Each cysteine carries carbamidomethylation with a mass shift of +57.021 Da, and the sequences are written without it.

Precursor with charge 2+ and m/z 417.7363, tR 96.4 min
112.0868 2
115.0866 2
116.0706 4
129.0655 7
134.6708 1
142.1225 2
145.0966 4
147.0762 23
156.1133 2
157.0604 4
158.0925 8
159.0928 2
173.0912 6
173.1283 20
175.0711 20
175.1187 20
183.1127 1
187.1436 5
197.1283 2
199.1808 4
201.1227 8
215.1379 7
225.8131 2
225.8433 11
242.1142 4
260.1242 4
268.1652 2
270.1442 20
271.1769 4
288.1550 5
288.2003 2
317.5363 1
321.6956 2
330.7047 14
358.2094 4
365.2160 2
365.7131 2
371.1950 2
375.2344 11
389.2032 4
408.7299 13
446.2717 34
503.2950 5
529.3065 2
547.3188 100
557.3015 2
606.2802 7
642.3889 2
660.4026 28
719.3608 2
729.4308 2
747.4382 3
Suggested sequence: SSITASLR [99%]
Mods: none; Intensity explained: 87%; Measured neutral mass: 833.458 Da; Residues the ladder does not order: none
Identified fragments:
  175.1187 y1 +R
  288.2003 y2 +L
  375.2344 y3 +S
  446.2717 y4 +A
  547.3188 y5 +T
  660.4026 y6 +I
  330.7047 y6 2+
  747.4382 y7 +S
  175.0711 b2 +SS
  288.1550 b3 +I
  389.2032 b4 +T
  158.0925 y1-NH3
  271.1769 y2-NH3
  358.2094 y3-NH3
  529.3065 y5-H2O
  642.3889 y6-H2O
  729.4308 y7-H2O
  365.2160 y7-H2O 2+
  157.0604 b2-H2O
  270.1442 b3-H2O
  371.1950 b4-H2O
  147.0762 a2
  408.7299 p-H2O 2+
  145.0966 internal-TA-CO
  173.0912 internal-TA
  173.1283 internal-SI-CO
  183.1127 internal-SI-H2O
  187.1436 internal-IT-CO
  197.1283 internal-IT-H2O
  201.1227 internal-SI
  215.1379 internal-IT
  242.1142 internal-TAS-H2O
  260.1242 internal-TAS
  112.0868 immonium R-NH3

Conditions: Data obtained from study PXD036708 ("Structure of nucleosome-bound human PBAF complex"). The sample under study is from Homo sapiens. Sample conditions: strain: Expi293F; material: purified recombinant PBAF complex bound to acetylated nucleosome; treatment: DSS cross-linking with ADP-BeF3. Peptides were produced with trypsin as the protease. Fragment spectra were generated by HCD and measured on Q Exactive.